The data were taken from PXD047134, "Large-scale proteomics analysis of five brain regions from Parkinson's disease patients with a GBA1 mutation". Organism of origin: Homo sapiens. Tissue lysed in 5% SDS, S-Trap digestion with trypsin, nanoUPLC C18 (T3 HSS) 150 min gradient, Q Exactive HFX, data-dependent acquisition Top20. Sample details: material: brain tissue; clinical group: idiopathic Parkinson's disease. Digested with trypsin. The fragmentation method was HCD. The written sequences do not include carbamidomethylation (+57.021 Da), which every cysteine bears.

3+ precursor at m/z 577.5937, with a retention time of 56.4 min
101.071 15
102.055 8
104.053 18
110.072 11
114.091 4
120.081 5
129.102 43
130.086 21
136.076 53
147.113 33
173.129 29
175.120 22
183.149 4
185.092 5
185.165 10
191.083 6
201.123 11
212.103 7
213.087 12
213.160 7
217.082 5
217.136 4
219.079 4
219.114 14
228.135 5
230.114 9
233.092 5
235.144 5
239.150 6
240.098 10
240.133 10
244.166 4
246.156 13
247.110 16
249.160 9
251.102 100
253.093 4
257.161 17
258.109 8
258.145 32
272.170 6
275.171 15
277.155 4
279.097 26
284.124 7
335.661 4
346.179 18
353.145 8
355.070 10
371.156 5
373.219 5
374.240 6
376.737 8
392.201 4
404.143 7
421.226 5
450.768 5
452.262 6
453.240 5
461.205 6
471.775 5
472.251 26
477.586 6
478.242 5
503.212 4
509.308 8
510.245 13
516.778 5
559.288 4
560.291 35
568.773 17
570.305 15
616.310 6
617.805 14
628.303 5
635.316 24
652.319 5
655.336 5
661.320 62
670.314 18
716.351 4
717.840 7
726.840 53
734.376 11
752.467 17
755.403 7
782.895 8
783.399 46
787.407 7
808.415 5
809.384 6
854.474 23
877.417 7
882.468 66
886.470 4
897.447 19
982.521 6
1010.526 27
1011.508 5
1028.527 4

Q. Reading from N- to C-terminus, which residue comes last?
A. R, that is, arginine.

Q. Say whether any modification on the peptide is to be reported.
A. Modifications to report: none.

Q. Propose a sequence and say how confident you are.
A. DYMSDSEVSSTRPTR (firm)

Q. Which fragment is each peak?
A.
Imm-E: 102.055
Imm-M: 104.053
Imm-Y: 136.076
y1: 175.120
a2: 251.102
b2: 279.097
y3: 373.219
y9^2: 516.778
y10^2: 560.291
y11^2: 617.805
y12-H2O^2: 652.319
y12^2: 661.320
y13-H2O^2: 717.840
y13^2: 726.840
y7-NH3: 787.407
y8-NH3: 886.470

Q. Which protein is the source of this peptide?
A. Protein piccolo (PCLO, Q9Y6V0), residues 3832 to 3846.

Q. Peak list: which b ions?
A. b2.

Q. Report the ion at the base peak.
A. m/z 251.102 is identified as a2, representing the first 2 residues (DY), charge 1+, minus CO.